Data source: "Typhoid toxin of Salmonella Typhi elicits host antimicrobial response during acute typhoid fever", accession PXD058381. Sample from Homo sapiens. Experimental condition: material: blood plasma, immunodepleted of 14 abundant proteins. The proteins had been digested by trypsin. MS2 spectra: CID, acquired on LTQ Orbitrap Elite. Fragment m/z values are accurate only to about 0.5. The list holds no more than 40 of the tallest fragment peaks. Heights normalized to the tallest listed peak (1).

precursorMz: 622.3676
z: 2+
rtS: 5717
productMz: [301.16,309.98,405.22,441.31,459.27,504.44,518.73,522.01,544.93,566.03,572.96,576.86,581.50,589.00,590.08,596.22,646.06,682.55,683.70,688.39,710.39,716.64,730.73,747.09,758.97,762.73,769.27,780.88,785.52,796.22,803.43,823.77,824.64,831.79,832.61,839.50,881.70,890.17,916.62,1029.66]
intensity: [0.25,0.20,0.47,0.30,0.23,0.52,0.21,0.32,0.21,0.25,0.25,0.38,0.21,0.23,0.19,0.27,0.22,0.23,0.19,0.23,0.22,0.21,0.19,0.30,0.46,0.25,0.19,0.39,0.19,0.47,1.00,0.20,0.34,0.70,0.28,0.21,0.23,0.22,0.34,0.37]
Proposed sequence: ITLLS[Formyl]ALVETR (confidence 85%); or something unlisted (confidence 15%)
Modified residues: formylation on S5
Molecular formula: C55H98N14O18
Calculated monoisotopic mass: 1242.7184 Da
Mass error: +1.8 ppm
From protein: Alpha-1-antichymotrypsin (SERPINA3, P01011)
Observed mass: 1242.721 Da
Stretches of unproven order: A6-L7, E9-R11
Assignments:
y3 +ETR 405.22
y4 +V 504.44
y6 +AL 688.39
y7 +S[Formyl] 803.43
y8 +L 916.62
y9 +L 1029.66
y10++ +T 566.03
b4 441.31
b8 839.50